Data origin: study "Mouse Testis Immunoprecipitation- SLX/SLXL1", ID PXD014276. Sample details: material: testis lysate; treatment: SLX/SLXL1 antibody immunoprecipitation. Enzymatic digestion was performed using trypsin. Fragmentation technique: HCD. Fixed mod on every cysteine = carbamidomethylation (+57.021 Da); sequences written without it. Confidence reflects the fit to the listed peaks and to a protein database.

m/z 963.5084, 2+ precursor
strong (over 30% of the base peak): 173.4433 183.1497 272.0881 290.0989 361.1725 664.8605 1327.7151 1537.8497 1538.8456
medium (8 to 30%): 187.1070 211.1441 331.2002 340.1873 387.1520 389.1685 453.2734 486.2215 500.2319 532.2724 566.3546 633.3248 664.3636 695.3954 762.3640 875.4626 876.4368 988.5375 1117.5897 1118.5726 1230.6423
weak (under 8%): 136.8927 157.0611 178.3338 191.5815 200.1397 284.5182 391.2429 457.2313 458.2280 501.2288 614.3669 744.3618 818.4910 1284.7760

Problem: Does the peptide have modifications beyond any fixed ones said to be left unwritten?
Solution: Negative.

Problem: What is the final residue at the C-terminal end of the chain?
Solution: Lysine (K).

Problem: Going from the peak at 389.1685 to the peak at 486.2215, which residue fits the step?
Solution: That is a gap of 97.0530, so it matches proline (P) (residue mass 97.0528).

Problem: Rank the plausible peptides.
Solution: SSDVPLPLELLETGGSPSK
Assignment confidence: 99%
Lower-ranked matches: -

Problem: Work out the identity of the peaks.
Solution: b3 290.0989, y13 1327.7151, y15 isotope 1538.8456, b3-H2O 272.0881, y15 1537.8497, y13++ isotope 664.8605, a4 361.1725, int. PL-CO 183.1497, y7 633.3248, y9 875.4626, y13++ 664.3636, y8 762.3640, int. PL 211.1441, y10 988.5375, y11 1117.5897, int. PLE 340.1873, y3 331.2002, int. LPLE 453.2734, b5 486.2215, y6 532.2724, b4 389.1685, y12 1230.6423, int. PLELLE 695.3954, int. PLELL 566.3546, y5-NH3 458.2280, y8-H2O 744.3618, b2-H2O 157.0611